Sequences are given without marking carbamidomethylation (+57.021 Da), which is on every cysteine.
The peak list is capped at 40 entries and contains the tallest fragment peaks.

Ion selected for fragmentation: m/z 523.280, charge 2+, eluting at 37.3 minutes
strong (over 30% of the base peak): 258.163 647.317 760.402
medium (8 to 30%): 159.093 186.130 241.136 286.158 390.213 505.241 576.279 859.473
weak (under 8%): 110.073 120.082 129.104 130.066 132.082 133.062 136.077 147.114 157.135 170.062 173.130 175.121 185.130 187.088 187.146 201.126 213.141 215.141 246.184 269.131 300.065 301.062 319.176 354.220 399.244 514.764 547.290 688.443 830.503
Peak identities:
175.121	y1
319.176	y3
390.213	y4
505.241	y5
576.279	y6
647.317	y7
760.402	y8
859.473	y9
286.158	b2
399.244	b3
258.163	a2
514.764	prec-NH3(2+)
157.135	int LA-CO
185.130	int LA
159.093	W immonium
Best hit: WVLAADASGR (confident)
Modifications: none; Molecular formula: C46H72N14O14; Explained intensity: 70%; Bonds covered: 8 of 9; Protein: Desert hedgehog protein (DHH, O43323); Taxon: Homo sapiens; Measured neutral mass: 1044.545 Da

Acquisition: Sample species: Homo sapiens. MS/MS fragmentation: HCD.